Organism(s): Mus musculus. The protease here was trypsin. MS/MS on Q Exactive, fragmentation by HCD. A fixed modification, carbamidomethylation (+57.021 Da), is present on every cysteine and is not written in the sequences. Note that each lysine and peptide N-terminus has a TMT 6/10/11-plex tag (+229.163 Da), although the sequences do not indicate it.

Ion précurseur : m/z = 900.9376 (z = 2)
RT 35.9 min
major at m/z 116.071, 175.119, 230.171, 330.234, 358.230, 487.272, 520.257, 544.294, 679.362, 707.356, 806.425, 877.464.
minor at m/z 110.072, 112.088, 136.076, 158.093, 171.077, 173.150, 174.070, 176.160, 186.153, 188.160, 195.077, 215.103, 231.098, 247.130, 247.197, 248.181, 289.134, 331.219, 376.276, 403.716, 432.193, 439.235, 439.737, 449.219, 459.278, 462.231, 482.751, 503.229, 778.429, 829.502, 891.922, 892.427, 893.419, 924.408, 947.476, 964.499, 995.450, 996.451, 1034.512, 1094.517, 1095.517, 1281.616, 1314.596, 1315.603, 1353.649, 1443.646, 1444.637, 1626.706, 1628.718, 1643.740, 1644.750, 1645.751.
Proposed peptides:
1. QEGYVASSTEAE[Methyl]MR | high, 90%
PTMs: methylation on E12; Molecular formula: C72[13C]4H122N19[15N]O28S; Calculated monoisotopic mass: 1799.8563 Da; Bonds covered: 10 of 13; Source protein: Titin (Ttn, A2ASS6); Taxon: Mus musculus; Observed mass: 1799.861 Da; Residues whose order the peaks leave open: S8-E10, E12-M13
Interpreted peaks: whole tag (230.171); b4 (707.356); b1 (358.230); b2 (487.272); y1 (175.119); y4 (520.257); b5 (806.425); a1 (330.234); b3 (544.294); a4 (679.362); b6 (877.464); a2 (459.278); y2-NH3 (289.134); y1-NH3 (158.093); Imm-Y (136.076); y9 (995.450); b7 (964.499); y13 M+1 (1444.637); y12 (1314.596); Imm-R-NH3 (112.088); y10 M+1 (1095.517); y8 (924.408); y13 (1443.646); y10 (1094.517); int AE[Methyl] (215.103); a5 (778.429); parent-NH3^2 (892.427); b10 (1281.616); y3 (449.219); y4-NH3 (503.229); int TE (231.098); b7-NH3 (947.476); y3-NH3 (432.193)